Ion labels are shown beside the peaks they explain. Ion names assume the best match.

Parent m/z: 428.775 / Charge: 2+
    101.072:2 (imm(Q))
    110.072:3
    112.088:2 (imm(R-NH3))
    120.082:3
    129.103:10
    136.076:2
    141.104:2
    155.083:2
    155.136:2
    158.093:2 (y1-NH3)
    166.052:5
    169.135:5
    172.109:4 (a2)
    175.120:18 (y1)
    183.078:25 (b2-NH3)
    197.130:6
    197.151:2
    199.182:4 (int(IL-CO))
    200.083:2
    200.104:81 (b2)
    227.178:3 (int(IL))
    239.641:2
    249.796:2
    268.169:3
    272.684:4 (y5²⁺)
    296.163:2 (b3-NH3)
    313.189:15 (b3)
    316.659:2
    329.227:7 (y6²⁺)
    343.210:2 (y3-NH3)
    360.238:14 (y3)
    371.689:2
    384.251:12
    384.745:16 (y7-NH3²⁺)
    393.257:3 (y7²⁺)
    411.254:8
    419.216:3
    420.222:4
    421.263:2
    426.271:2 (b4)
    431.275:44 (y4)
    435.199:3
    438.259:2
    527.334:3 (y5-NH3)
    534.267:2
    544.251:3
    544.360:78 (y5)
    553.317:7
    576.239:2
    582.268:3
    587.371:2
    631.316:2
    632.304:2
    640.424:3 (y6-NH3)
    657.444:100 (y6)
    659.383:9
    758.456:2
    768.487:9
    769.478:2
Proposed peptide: AQILAGKR [0.99]
PTMs: none
Chemical formula: C37H69N13O10
Theoretical neutral mass: 855.5290 Da
Intensity explained: 76%
Cleavages seen: 6 of 7
From protein: Aconitate hydratase A (C3Y92_03145, A0A4P6HY93)
Measured neutral mass: 855.535 Da
Residues the ladder does not order: G6-K7

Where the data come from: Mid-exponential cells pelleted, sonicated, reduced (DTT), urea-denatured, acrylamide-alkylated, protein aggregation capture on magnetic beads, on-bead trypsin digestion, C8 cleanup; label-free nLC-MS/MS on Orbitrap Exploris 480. The sample: material: cells; genotype: wild type; treatment: electron donor: ethanol; dose: 20 mM; medium: sulfate basal medium with cobalt and vitamin B12; time: mid-exponential phase. The enzyme used for digestion was trypsin. Instrument: Orbitrap Exploris 480 (fragmentation by HCD).